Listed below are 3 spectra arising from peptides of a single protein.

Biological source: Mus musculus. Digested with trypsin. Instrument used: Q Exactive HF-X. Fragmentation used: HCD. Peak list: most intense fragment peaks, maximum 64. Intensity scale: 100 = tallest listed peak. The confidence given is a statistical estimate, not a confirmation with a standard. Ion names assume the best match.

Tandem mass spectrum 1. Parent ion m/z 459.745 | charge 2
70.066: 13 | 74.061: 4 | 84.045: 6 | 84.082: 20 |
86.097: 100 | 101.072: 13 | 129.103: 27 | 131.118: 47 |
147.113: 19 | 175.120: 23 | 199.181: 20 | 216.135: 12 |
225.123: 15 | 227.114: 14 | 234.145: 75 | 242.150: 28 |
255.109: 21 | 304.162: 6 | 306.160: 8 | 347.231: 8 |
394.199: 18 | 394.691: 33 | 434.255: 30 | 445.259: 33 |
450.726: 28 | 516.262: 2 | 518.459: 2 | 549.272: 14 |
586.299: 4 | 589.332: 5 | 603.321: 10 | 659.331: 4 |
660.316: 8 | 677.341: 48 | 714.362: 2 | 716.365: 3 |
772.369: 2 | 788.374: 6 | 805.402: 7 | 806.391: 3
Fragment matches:
147.113	y(1) +K
434.255	y(3) +MR
677.341	y(5) +QD
805.402	y(6) +Q
242.150	b(2) +LQ
129.103	y(1)-18
659.331	y(5)-18
660.316	y(5)-17
788.374	y(6)-17
394.199	y(6)-18^2
394.691	y(6)-17^2
225.123	b(2)-17
84.045	immonium Q-17
84.082	immonium K-17
86.097	immonium L/I
101.072	immonium Q
Peptide matches: {"LQQDMRK": 0.99}

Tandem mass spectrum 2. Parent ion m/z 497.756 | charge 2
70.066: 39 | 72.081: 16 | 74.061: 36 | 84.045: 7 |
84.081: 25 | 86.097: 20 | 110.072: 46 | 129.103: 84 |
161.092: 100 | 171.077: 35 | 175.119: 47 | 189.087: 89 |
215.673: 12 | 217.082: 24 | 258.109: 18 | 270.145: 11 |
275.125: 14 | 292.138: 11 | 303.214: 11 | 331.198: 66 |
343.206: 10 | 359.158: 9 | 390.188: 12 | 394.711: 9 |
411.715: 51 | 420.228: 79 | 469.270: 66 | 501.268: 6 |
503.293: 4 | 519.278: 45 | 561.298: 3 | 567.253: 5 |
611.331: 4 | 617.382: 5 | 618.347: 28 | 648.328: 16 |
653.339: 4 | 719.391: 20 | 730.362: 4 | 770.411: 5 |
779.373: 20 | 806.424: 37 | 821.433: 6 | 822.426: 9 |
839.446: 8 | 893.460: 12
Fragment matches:
331.198	y(3) +PSK
519.278	y(5) +ST
618.347	y(6) +V
719.391	y(7) +T
806.424	y(8) +S
893.460	y(9) +S
189.087	b(2) +TS
129.103	y(1)-18
501.268	y(5)-18
394.711	y(8)-18^2
171.077	b(2)-18
258.109	b(3)-18
359.158	b(4)-18
74.061	a(1)
161.092	a(2)
70.066	immonium P
72.081	immonium V
84.081	immonium K-17
Peptide matches: {"TSSTVSTPSK": 0.99}

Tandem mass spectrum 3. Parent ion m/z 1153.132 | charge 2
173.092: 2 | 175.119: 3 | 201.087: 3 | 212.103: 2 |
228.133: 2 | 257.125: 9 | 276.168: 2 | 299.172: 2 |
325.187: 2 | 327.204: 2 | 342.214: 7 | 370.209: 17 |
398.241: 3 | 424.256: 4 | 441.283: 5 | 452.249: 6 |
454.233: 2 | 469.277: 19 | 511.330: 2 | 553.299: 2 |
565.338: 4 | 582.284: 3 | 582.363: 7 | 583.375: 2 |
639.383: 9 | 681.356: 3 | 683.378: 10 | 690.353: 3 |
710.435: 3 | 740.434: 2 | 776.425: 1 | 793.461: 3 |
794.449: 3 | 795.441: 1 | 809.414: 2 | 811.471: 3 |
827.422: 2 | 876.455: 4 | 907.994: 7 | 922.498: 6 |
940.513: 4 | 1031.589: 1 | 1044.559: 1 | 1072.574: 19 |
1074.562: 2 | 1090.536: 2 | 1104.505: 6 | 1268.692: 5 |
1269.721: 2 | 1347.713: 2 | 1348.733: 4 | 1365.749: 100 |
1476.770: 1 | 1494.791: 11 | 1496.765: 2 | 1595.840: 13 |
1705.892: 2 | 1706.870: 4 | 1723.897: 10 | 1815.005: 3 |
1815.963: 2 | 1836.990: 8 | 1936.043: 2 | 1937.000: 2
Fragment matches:
175.119	y(1) +R
276.168	y(2) +T
690.353	y(6)
876.455	y(8) +SV
1072.574	y(10) +PV
1268.692	y(12) +PV
1365.749	y(13) +P
683.378	y(13)^2
1494.791	y(14) +E
1595.840	y(15) +T
1723.897	y(16) +Q
1836.990	y(17) +I
1936.043	y(18) +V
257.125	b(3) +AAN
370.209	b(4) +I
469.277	b(5) +V
582.363	b(6) +I
811.471	b(8) +QT
940.513	b(9) +E
1348.733	y(13)-17
1476.770	y(14)-18
1705.892	y(16)-18
1706.870	y(16)-17
452.249	b(5)-17
565.338	b(6)-17
793.461	b(8)-18
794.449	b(8)-17
922.498	b(9)-18
342.214	a(4)
441.283	a(5)
228.133	internal NI
299.172	internal ANI
327.204	internal NIV
398.241	internal ANIV
Peptide matches: {"AANIVIQTEPPVPVSVNSNVTR": 0.99}

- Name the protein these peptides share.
  RNA-binding protein 27 (Rbm27, Q5SFM8).

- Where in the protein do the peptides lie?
  AANIVIQTEPPVPVSVNSNVTR (532-553), LQQDMRK (823-829), TSSTVSTPSK (883-892).

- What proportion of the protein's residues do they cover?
  The peptides include 39 of the 1060 residues of the protein (4%).